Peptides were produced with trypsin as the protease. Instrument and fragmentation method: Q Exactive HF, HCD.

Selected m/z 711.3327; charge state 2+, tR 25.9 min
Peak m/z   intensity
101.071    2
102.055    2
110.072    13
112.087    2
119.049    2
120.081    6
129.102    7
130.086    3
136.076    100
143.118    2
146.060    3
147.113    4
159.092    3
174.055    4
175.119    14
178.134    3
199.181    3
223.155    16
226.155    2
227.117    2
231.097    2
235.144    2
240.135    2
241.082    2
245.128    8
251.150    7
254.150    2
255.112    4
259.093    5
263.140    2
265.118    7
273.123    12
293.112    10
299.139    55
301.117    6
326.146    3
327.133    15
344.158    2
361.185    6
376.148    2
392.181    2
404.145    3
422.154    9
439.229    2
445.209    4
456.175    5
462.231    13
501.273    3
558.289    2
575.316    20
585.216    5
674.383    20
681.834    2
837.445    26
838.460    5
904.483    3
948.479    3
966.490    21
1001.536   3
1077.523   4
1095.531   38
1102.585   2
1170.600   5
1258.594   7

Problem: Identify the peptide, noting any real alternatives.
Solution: YYEEYVITGER
Certainty: 99%

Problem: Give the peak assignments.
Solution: 136.08 -> imm(Y), 299.14 -> a2, 1095.53 -> y9, 837.45 -> y7, 966.49 -> y8, 575.32 -> y5, 674.38 -> y6, 327.13 -> b2, 175.12 -> y1, 462.23 -> y4, 293.11 -> internal YE, 422.15 -> internal YEE, 1258.59 -> y10, 265.12 -> internal YE-CO, 361.19 -> y3, 259.09 -> internal EE, 456.18 -> b3, 585.22 -> b4, 445.21 -> y4-NH3, 1077.52 -> y9-H2O, 404.15 -> internal YEE-H2O, 948.48 -> y8-H2O, 241.08 -> internal EE-H2O, 235.14 -> internal YV-CO, 263.14 -> internal YV, 102.06 -> imm(E), 231.10 -> internal EE-CO, 392.18 -> internal EYV, 112.09 -> imm(R-NH3), 558.29 -> y5-NH3, 344.16 -> y3-NH3

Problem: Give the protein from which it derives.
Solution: Heat shock protein 101 (PF3D7_1116800, Q8IIJ8), residues 487 to 497.

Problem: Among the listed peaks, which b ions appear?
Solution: b2, b3 and b4.

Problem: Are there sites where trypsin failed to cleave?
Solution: Missed sites: 0.

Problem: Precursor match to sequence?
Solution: We calculate m/z 711.3328, so the error is -0.2 ppm.